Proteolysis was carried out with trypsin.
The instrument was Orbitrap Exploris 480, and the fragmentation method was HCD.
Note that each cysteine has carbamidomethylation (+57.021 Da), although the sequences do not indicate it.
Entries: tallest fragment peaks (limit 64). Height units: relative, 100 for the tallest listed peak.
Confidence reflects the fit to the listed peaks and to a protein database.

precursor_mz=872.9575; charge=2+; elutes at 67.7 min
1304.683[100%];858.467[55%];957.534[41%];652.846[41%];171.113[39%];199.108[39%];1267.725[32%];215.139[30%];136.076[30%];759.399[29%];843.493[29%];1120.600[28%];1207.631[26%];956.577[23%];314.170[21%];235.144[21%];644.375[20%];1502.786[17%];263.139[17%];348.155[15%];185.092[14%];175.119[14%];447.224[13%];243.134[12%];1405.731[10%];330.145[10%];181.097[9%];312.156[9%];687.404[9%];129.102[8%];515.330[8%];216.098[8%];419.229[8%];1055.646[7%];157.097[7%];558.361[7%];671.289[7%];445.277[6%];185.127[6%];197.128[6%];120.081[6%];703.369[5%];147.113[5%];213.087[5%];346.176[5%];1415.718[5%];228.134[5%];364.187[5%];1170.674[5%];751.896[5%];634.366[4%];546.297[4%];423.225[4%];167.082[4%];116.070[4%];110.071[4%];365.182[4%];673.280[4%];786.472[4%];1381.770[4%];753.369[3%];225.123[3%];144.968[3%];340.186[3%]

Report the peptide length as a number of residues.
Its length is 15 residues.

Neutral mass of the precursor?
Mass (neutral) 1743.900 Da, computed as (m/z − 1.00728) × 2.

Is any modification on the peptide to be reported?
No modifications to list.

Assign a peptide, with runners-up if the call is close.
ELPTPSYVVDENLLR [99%]

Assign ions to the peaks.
[(175.119, "y1"), (515.330, "y4"), (644.375, "y5"), (759.399, "y6"), (858.467, "y7"), (957.534, "y8"), (1120.600, "y9"), (1207.631, "y10"), (1304.683, "y11"), (652.846, "y11^2"), (1405.731, "y12"), (703.369, "y12^2"), (1502.786, "y13"), (751.896, "y13^2"), (243.134, "b2"), (340.186, "b3"), (225.123, "b2-H2O"), (423.225, "b4-H2O"), (215.139, "a2"), (157.097, "internal PS-CO"), (167.082, "internal PS-H2O"), (171.113, "internal PT-CO"), (181.097, "internal PT-H2O"), (185.092, "internal PS"), (199.108, "internal PT"), (228.134, "internal NL"), (235.144, "internal YV-CO"), (263.139, "internal YV"), (314.170, "internal VVD"), (330.145, "internal PSY-H2O"), (348.155, "internal PSY"), (447.224, "internal PSYV"), (136.076, "immonium Y")]

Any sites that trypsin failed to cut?
None present.

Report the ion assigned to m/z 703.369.
It is y12^2 at m/z 703.369: the last 12 residues (TPSYVVDENLLR), charge 2+.

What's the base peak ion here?
For m/z 1304.683, the assignment is y11: the last 11 residues (PSYVVDENLLR), charge 1+.

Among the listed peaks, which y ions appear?
y1, y4, y5, y6, y7, y8, y9, y10, y11, y12 and y13.